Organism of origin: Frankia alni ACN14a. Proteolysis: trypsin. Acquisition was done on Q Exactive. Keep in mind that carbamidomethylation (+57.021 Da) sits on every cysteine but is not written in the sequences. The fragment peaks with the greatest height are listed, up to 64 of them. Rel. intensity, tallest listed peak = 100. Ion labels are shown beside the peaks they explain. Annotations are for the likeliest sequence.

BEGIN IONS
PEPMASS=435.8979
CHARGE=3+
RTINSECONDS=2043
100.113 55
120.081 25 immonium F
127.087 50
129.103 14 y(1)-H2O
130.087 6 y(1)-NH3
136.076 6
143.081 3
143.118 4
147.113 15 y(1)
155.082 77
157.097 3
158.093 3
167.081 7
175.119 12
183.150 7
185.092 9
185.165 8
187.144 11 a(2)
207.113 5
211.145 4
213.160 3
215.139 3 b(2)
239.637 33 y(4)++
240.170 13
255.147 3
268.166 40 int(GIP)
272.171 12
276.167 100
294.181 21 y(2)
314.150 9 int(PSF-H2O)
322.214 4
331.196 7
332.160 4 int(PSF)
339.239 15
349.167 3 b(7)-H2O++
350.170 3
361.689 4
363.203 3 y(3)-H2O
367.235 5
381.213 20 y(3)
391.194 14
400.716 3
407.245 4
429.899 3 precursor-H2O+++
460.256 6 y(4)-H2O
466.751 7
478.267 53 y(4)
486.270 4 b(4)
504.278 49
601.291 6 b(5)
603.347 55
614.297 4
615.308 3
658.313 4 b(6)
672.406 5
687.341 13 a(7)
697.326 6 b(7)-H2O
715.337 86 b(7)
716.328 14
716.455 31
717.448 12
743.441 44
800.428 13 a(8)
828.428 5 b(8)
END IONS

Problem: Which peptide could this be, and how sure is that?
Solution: {"TIRDDGGIPSFK": 0.99}